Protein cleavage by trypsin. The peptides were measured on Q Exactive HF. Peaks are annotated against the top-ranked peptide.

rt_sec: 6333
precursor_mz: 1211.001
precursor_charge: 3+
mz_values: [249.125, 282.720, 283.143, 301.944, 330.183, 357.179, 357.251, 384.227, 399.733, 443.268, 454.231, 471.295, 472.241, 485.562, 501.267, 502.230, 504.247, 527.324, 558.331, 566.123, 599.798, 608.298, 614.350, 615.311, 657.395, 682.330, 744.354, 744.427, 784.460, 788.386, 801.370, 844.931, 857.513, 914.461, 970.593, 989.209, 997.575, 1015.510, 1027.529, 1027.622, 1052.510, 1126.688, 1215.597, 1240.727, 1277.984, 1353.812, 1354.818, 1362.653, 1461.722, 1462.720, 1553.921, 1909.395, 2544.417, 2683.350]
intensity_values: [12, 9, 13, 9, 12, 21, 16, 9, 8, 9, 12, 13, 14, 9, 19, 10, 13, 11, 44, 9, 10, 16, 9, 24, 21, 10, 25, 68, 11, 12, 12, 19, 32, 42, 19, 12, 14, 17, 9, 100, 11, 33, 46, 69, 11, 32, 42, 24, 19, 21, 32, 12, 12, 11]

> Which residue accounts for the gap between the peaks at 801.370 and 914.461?
Spacing 113.091 -> leucine or isoleucine (L/I), residue mass 113.084.

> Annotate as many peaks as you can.
357.179 (NLE internal) | 357.251 (y3) | 384.227 (INVG internal) | 471.295 (y4) | 502.230 (b5) | 504.247 (NLEF internal) | 558.331 (y5) | 608.298 (b12²⁺) | 615.311 (b6) | 657.395 (y6) | 744.354 (b7) | 744.427 (y7) | 788.386 (b15²⁺) | 801.370 (b8) | 844.931 (b16²⁺) | 857.513 (y8) | 914.461 (b9) | 970.593 (y9) | 1015.510 (b10) | 1027.622 (y10) | 1126.688 (y11) | 1215.597 (b12) | 1240.727 (y12) | 1353.812 (y13) | 1354.818 (y13 isotope) | 1362.653 (b13) | 1461.722 (b14) | 1462.720 (b14 isotope) | 1553.921 (y15)

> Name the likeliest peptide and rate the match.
{"SNDGKIEGLTAEFVNLEFLSLINVGLISVSNLPK": "very strong, 99%"}